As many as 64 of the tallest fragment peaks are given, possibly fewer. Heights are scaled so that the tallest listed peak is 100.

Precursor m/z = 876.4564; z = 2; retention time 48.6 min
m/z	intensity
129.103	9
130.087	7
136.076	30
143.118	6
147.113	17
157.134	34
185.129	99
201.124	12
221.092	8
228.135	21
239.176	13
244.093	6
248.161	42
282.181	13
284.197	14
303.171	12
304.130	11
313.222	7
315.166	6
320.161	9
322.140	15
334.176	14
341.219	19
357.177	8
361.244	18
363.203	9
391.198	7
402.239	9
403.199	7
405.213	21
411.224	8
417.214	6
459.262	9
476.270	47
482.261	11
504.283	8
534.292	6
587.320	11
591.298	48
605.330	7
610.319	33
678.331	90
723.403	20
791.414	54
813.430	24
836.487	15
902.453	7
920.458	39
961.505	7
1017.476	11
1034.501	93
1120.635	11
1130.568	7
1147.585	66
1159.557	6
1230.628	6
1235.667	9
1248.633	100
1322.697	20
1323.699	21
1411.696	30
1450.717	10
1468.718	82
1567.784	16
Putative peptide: LAVGYTLNEISN(deam)DITK (confident)
Modified residues: deamidation on N12
Theoretical neutral mass: 1750.8989 Da
Precursor mass error: -0.4 ppm
Share of listed intensity explained: 78%
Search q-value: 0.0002
From protein: Carbamoyl phosphate synthase large chain (carB, Q55756)
Location: 327-342
Taxon: Synechocystis sp.
Precursor neutral mass: 1750.898 Da
Stretches of unproven order: L1-A2
Peak annotations: 1248.633 y11, 185.129 b2, 1034.501 y9, 678.331 y6, 1468.718 y13, 1147.585 y10, 791.414 y7, 591.298 y5, 476.270 y4, 248.161 y2, 920.458 y8, 157.134 a2, 136.076 imm Y, 1411.696 y12, 228.135 internal LN, 341.219 b4, 361.244 y3, 147.113 y1, 1567.784 y14, 322.140 internal GYT, 284.197 b3, 201.124 internal IS, 304.130 internal GYT-H2O, 1017.476 y9-NH3, 587.320 b6-H2O, 1450.717 y13-H2O, 129.103 y1-H2O, 320.161 internal VGY, 357.177 internal LNE, 221.092 internal GY, 504.283 b5, 605.330 b6, 902.453 y8-H2O, 130.087 y1-NH3, 391.198 internal AVGY, 961.505 b9, 1130.568 y10-NH3, 313.222 a4, 1230.628 y11-H2O, 244.093 internal NE

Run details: Derived from Synechocystis sp. PCC 6803 substr. GT-I. The sample: strain: PCC 6803 substrain GT-I; material: cells; medium: BG-11; setting: turbidostat photobioreactor, artificial day-night light regime, 7% CO2. The protease used was trypsin. Instrument used: Q Exactive HF. Fragmentation used: HCD.